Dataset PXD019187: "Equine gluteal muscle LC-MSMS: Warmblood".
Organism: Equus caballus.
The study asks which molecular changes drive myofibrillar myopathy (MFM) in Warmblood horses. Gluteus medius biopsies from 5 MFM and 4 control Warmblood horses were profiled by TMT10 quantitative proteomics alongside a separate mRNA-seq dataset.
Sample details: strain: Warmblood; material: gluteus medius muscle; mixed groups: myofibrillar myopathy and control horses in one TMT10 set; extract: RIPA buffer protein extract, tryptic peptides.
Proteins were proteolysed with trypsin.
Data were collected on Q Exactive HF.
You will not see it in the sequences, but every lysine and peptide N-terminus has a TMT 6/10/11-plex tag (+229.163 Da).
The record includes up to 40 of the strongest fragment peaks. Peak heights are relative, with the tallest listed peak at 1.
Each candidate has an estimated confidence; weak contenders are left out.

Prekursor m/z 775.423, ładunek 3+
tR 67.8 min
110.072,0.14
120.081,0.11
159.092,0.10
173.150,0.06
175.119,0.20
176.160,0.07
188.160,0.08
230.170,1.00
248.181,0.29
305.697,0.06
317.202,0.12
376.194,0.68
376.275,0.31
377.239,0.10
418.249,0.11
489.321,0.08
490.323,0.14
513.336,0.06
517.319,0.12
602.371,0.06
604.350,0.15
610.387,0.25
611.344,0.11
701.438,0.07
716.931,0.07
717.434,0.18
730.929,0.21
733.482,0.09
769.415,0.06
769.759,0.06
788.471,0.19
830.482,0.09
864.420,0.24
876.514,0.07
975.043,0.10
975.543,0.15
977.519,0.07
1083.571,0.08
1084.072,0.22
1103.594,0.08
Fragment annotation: y1 175.119, y4 376.194, y8 864.420, y9++ 611.344, b1 317.202, b2 418.249, b3 517.319, b4 604.350, b5 717.434, b6 788.471, b8 1103.594, b9++ 730.929, b13++ 975.043, a3 489.321, imm. W 159.092, tag ion 230.170, b13++ 13C 975.543
Putative peptide: STVSLAWEKPLYDGGSR
Certainty: very high
Formula: C99[13C]8H168N24[15N]2O31; Monoisotopic mass: 2323.2578 Da; Explained intensity: 60%; Backbone bonds with an ion: 10 of 16; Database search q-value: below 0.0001; Species: Equus caballus; Observed mass: 2323.247 Da; Order not shown by the fragments: W7-E8, P10-D13, G14-S16